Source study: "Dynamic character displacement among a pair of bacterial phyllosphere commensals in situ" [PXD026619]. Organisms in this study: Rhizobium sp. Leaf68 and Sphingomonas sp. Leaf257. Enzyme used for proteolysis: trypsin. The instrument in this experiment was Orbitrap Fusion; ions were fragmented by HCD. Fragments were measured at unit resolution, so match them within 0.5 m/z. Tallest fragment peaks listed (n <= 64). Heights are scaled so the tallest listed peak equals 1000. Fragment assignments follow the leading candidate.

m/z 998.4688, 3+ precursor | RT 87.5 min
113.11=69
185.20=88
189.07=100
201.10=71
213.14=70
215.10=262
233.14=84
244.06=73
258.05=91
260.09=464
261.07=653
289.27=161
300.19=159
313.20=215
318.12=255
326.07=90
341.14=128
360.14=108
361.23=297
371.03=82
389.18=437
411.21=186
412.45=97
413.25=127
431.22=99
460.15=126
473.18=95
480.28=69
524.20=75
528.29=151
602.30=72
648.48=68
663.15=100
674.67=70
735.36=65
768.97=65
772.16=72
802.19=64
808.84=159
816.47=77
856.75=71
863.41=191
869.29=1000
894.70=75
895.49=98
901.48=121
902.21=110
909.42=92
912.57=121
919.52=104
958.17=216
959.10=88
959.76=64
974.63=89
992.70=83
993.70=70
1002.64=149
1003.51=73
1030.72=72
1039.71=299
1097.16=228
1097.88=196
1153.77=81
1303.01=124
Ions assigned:
289.27 → y3
360.14 → y4
473.18 → y5
602.30 → y6
816.47 → y8
1002.64 → y10
808.84 → y16 2+
901.48 → y18 2+
958.17 → y19 2+
1039.71 → y20 2+
1097.16 → y21 2+
1153.77 → y22 2+
1303.01 → y25 2+
869.29 → y25 3+
260.09 → b3
389.18 → b4
201.10 → y2-NH3
1030.72 → y20-H2O 2+
361.23 → a4
992.70 → prec-H2O 3+
1003.51 → y10 isotope
Candidate: AGMEPSDIDYINAHGTSTMADTIELAAAK
Estimated confidence: high
Mods: none
Calculated mass: 2992.3794 Da
Mass error: +1.7 ppm
Matched intensity: 46%
Cleavages seen: 14 of 28
Measured neutral mass: 2992.385 Da